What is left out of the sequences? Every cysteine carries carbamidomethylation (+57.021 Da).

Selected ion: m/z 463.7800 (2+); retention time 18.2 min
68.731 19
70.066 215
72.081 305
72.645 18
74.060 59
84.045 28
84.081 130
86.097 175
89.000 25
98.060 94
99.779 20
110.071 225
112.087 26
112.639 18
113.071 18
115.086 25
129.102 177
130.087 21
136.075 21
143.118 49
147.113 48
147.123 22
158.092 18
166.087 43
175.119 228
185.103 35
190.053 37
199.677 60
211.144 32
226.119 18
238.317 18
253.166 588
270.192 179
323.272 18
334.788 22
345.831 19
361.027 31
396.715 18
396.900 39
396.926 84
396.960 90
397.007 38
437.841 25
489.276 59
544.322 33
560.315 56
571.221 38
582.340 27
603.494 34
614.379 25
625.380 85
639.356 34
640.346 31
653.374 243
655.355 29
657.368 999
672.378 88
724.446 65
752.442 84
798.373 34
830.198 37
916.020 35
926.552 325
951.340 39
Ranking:
- LRPAGSAVR (near certain, 99%)
Chemical formula: C39H71N15O11 | Monoisotopic mass: 925.5457 Da | Precursor mass error: -0.3 ppm | Backbone bonds with an ion: 6 of 8 | Source protein: very-long-chain enoyl-CoA reductase (G4LY75) | Position in protein: 219-227 | Species: Schistosoma mansoni | Measured neutral mass: 925.545 Da | Stretches of unproven order: L1-R2, G5-S6
Assignments: 70.066 -> imm(P); 72.081 -> imm(V); 86.097 -> imm(L/I); 112.087 -> imm(R-NH3); 158.092 -> y1-NH3; 175.119 -> y1; 226.119 -> int(PAG); 253.166 -> b2-NH3; 270.192 -> b2; 489.276 -> y5; 560.315 -> y6; 582.340 -> b6; 625.380 -> a7; 639.356 -> y7-H2O; 640.346 -> y7-NH3; 653.374 -> b7; 657.368 -> y7; 724.446 -> a8; 752.442 -> b8; 926.552 -> p

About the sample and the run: The material is from Schistosoma mansoni. Conditions of this sample: material: esophageal fragment; time: adult, 45 days after mouse infection. For digestion, trypsin was used.